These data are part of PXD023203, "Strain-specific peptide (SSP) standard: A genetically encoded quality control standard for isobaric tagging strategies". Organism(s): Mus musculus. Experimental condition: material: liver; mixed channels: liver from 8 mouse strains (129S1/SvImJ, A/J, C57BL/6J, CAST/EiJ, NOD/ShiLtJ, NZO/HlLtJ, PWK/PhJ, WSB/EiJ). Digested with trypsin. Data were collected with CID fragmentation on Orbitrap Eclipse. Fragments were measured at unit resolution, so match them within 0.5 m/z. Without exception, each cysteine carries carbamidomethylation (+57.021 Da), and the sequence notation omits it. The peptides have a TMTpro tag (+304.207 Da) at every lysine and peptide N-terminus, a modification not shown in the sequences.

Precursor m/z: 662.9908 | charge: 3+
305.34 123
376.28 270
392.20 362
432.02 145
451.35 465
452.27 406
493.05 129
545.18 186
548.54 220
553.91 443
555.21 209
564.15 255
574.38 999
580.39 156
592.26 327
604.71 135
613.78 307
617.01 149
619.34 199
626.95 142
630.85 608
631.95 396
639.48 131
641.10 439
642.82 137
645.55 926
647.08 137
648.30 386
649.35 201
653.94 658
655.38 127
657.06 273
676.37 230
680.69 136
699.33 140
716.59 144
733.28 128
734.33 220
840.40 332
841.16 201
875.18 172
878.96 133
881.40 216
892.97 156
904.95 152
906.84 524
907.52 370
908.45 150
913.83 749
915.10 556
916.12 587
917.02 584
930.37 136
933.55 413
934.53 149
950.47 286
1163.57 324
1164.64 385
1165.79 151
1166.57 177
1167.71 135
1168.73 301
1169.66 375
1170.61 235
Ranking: none found